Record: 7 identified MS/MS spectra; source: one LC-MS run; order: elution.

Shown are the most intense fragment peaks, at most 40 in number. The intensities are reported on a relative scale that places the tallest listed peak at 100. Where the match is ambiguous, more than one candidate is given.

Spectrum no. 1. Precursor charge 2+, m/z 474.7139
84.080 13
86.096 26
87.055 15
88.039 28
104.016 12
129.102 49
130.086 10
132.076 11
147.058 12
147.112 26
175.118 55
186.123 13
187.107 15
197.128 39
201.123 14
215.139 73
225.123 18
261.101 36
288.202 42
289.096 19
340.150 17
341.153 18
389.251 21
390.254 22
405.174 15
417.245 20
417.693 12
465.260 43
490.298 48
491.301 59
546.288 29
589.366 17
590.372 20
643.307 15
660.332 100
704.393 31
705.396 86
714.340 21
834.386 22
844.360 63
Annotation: y1+ +R (175.118) | y2+ +L (288.202) | y3+ +E (417.245) | y4+ +E (546.288) | y5+ +N (660.332) | y6++ +C[+71.0371] (417.693) | b2+ +NC[+71.0371] (289.096) | y5-NH3+ (643.307) | a1+ (87.055) | a2+ (261.101) | Imm-L/I (86.096)
Leading candidate: NC[+71.0371]NEELR
P(correct): 0.90

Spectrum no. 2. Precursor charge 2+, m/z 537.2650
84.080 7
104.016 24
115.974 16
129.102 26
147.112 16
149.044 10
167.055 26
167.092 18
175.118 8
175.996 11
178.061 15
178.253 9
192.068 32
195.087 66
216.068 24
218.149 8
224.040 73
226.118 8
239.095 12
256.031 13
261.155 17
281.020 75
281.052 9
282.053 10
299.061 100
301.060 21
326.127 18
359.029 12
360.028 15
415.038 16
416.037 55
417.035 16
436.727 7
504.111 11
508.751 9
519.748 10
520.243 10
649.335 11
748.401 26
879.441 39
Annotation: y1+ +K (147.112) | y2+ +N (261.155) | y5+ +C[+71.0371]TL (649.335) | y6+ +V (748.401) | y7+ +M (879.441) | y8++ +H (508.751) | b2+ +GH (195.087) | b3+ +M (326.127) | y1-H2O+ (129.102) | a2+ (167.092) | Imm-K-NH3 (84.080)
Leading candidate: GHMVC[+71.0371]TLNK
P(correct): 0.90

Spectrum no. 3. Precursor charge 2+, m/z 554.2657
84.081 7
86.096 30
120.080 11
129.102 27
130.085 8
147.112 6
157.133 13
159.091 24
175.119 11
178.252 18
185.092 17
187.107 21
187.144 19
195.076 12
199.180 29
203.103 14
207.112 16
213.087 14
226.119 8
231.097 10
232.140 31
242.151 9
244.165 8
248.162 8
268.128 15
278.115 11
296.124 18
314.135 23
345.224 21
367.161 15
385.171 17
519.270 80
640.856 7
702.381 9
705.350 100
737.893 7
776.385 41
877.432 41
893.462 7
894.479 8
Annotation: y1+ +R (175.119) | y2+ +G (232.140) | y3+ +I (345.224) | y4+ +C[+71.0371] (519.270) | y5+ +W (705.350) | y6+ +A (776.385) | y7+ +T (877.432) | b2+ +ET (231.097) | b2-H2O+ (213.087) | b3-H2O+ (314.135) | b4-H2O+ (385.171) | a2+ (203.103) | Imm-L/I (86.096) | Imm-W (159.091)
Leading candidate: ETTAWC[+71.0371]IGR
P(correct): 0.90

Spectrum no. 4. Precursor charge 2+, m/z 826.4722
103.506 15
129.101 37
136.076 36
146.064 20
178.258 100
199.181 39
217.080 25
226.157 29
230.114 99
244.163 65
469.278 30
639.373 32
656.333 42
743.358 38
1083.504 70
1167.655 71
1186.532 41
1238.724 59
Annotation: y2+ +PK (244.163) | y5+ +GPA (469.278) | y7+ +GL (639.373) | y13+ (1167.655) | y14+ +A (1238.724) | b2+ +TQ (230.114) | y1-H2O+ (129.101)
Leading candidate: TQIAAGSATVLGLGPAPK
P(correct): 0.90

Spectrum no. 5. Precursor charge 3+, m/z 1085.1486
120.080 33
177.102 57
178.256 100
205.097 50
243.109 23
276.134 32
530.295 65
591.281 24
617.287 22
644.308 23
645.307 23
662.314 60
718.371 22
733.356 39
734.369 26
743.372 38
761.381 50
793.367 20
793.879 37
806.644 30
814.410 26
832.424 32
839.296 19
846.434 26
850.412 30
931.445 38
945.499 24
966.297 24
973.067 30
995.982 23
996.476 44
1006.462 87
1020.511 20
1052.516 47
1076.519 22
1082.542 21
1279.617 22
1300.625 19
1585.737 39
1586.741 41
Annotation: y6+ (530.295) | y8+ +ST (718.371) | y9+ +Q (846.434) | y10+ +V (945.499) | y11+ +H (1082.542) | y16+ (1585.737) | y16++ (793.367) | y18++ +YI (931.445) | y19++ +E (995.982) | y20++ +L (1052.516) | b2+ +GF (205.097) | b3+ +A (276.134) | a2+ (177.102) | Imm-F (120.080) | y19++ isotope (996.476) | y16+ isotope (1586.741)
Leading candidate: GFAEDGDEDDVLEYIGSETEHVQSTPAGGTK
P(correct): 0.90

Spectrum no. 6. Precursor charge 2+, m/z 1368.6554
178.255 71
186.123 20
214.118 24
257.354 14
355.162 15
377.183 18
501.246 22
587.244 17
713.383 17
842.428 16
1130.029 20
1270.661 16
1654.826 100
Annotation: y3+ +YYR (501.246) | y6+ +EVL (842.428) | y14+ (1654.826) | y20++ (1130.029) | b2+ +NV (214.118) | b3+ +Y (377.183) | a2+ (186.123) | int PEGA (355.162)
Leading candidate: NVYTPEGASYPSSIGEEIEVLYYR
P(correct): 0.90

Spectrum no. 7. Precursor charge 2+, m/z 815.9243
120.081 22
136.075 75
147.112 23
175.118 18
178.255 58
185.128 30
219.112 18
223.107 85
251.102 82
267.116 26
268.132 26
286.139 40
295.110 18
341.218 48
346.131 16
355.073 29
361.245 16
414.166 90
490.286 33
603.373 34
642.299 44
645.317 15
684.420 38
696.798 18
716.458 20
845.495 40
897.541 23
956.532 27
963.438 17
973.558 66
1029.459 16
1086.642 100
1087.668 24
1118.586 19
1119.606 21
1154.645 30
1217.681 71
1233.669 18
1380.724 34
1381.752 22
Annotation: y1+ +K (147.112) | y3+ +TI (361.245) | y4+ +E (490.286) | y5+ +L (603.373) | y6+ +I (716.458) | y7+ +E (845.495) | y8+ +Q (973.558) | y9+ +L (1086.642) | y10+ +M (1217.681) | y11+ +Y (1380.724) | b2+ +SY (251.102) | b3+ +Y (414.166) | y8-NH3+ (956.532) | a2+ (223.107) | int YM-CO (267.116) | int YM (295.110) | Imm-Y (136.075)
Leading candidate: SYYMLQEILETIK
P(correct): 0.99

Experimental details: The protease here was trypsin. MS2 fragmentation method: HCD.